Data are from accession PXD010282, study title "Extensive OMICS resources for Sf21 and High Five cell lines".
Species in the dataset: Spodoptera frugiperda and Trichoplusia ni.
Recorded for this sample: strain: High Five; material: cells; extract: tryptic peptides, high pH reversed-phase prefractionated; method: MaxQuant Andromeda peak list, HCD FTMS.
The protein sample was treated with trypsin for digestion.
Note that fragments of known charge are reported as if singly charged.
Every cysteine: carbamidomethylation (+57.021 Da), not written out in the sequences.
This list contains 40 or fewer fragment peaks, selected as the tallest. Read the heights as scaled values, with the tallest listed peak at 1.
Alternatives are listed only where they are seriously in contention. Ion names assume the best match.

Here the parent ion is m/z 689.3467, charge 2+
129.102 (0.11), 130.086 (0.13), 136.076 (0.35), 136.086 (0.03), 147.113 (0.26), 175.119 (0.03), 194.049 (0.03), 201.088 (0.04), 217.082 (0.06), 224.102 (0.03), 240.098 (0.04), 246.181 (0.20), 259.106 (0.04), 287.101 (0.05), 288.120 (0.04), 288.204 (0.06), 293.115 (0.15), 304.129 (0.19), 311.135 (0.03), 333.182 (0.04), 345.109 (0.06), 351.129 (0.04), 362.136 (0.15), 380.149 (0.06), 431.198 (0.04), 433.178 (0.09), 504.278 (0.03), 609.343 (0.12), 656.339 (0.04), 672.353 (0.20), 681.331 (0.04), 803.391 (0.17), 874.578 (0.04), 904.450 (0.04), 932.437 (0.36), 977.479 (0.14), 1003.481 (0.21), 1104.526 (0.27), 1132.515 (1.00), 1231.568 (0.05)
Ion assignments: 147.11 (y1+ +K), 246.18 (y2+ +V), 672.35 (b5+), 803.39 (b6+ +M), 932.44 (b7+ +E), 1003.48 (b8+ +A), 1132.52 (b9+ +E), 1231.57 (b10+ +V), 129.10 (y1-H2O+), 130.09 (y1-NH3+), 1104.53 (a9+), 201.09 (internal EA)
Suggested sequence: RCEIIMEAEVK [secure, 99%]
Modified residues: only the fixed ones; Calculated mass: 1376.6792 Da; Mass error: -0.3 ppm; Share of listed intensity explained: 59%; Bond coverage: 6 of 10; Species: Trichoplusia ni; Observed mass: 1376.679 Da; Order not shown by the fragments: R1-I5